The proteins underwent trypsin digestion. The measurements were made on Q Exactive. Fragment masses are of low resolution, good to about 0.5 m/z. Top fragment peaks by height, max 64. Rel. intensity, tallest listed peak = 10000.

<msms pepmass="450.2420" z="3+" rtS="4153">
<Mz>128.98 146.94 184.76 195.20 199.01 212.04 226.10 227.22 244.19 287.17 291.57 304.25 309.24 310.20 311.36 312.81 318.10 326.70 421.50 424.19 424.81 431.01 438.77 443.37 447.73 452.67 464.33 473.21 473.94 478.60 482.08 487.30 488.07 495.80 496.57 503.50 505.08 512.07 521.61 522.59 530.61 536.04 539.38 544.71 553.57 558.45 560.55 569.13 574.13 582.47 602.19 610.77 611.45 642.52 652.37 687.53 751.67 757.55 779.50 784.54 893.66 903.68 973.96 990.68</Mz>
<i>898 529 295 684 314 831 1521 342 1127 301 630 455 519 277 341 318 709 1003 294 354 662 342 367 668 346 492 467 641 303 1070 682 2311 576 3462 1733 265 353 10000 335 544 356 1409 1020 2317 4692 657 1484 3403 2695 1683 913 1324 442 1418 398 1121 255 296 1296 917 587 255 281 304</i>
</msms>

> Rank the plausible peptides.
DPNHFRPAGLPK (99%)

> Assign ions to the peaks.
mz,ion
128.98,y1-H2O
146.94,y1
226.10,y2-H2O
244.19,y2
291.57,y6++
443.37,y8++
512.07,y9++
544.71,b10-NH3++ or b10-H2O++
553.57,b10++
569.13,y10++
602.19,b11++

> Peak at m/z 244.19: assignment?
At m/z 244.19: y2, corresponding to the last 2 residues (PK), charge 1+.

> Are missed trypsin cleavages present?
No missed sites.